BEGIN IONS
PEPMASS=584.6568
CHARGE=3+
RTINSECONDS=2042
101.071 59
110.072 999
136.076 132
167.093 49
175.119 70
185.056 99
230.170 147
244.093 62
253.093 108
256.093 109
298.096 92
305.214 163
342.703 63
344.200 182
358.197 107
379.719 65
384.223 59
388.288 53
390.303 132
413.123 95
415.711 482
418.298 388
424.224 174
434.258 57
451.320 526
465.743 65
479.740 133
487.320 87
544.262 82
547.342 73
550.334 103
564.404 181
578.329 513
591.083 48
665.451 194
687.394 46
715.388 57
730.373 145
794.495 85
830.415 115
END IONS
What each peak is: 110.072 imm H, 451.320 y(1), 578.329 b(2), 415.711 b(4)++, 418.298 b(1), 665.451 y(3), 564.404 y(2), 305.214 whole tag, 479.740 b(5)++, 390.303 a(1), 830.415 b(4), 253.093 internal-HD, 358.197 b(3)++, 550.334 a(2), 413.123 internal-C[Carbamidomethyl]HD, 298.096 internal-C[Carbamidomethyl]H, 794.495 y(4), 544.262 b(6)++, 244.093 internal-DQ, 101.071 imm Q, 715.388 b(3), 687.394 a(3)
Interpretation: [TMTpro]-IC[Carbamidomethyl]HDQETIK[TMTpro] (near certain)
Modified residues: a TMTpro tag on the N-terminus, carbamidomethylation on C2 and a TMTpro tag on K9
Chemical formula: C63[13C]14H128N16[15N]4O23S
Matched intensity: 74%
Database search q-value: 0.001
Protein match: Phosphopentomutase (PGM2, Q96G03)
Neutral mass: 1750.949 Da
Specificity: one end was not made by the enzyme
Residues the ladder does not order: none

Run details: The sample is from Homo sapiens. Sample conditions: strain: PC3; fraction: 8. The protein sample was treated with trypsin for digestion. Mass spectrometer: Q Exactive. Fragmentation method: HCD.